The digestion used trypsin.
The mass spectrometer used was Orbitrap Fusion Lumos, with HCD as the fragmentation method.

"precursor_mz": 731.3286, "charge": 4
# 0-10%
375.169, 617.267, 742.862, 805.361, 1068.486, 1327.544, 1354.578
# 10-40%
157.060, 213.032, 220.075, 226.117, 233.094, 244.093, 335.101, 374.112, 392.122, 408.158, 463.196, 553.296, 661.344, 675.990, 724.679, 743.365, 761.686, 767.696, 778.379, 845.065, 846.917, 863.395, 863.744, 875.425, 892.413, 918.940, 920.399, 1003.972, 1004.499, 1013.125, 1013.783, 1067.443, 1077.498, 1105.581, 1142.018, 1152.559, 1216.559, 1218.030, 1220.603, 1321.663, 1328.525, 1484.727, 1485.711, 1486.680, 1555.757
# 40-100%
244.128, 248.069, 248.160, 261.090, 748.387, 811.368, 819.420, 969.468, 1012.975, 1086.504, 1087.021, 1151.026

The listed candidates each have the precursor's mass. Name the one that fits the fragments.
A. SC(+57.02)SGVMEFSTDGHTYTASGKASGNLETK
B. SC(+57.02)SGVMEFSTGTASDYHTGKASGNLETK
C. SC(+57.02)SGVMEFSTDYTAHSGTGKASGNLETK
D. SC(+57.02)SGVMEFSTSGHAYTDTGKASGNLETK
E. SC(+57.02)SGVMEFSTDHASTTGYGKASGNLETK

D, sequence SC(+57.02)SGVMEFSTSGHAYTDTGKASGNLETK. b and y ions matched in the spectrum: 18 for A, 20 for B, 20 for C, 28 for D and 18 for E.

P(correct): 0.99
Peak identities: y2 at 248.160, y6 at 661.344, y7 at 748.387, y8 at 819.420, y11 at 1105.581, y11^2+ at 553.296, y12 at 1220.603, y13 at 1321.663, y14 at 1484.727, y14^2+ at 742.862, y15 at 1555.757, y15^2+ at 778.379, y16^2+ at 846.917, y17^2+ at 875.425, y18^2+ at 918.940, y19^2+ at 969.468, y20^2+ at 1012.975, y21^2+ at 1086.504, y21^3+ at 724.679, y22^2+ at 1151.026, y22^3+ at 767.696, y23^2+ at 1216.559, y23^3+ at 811.368, y25^3+ at 863.395, y26^3+ at 892.413, b2 at 248.069, b3 at 335.101, b4 at 392.122, y20-H2O^2+ at 1003.972, y21-H2O^2+ at 1077.498, y22-H2O^2+ at 1142.018, b4-H2O at 374.112, a2 at 220.075, internal SGV-H2O at 226.117, internal ME-CO at 233.094, internal SGV at 244.128, internal ME at 261.090, internal SGVM at 375.169, internal MEF at 408.158, y14^2+ M+1 at 743.365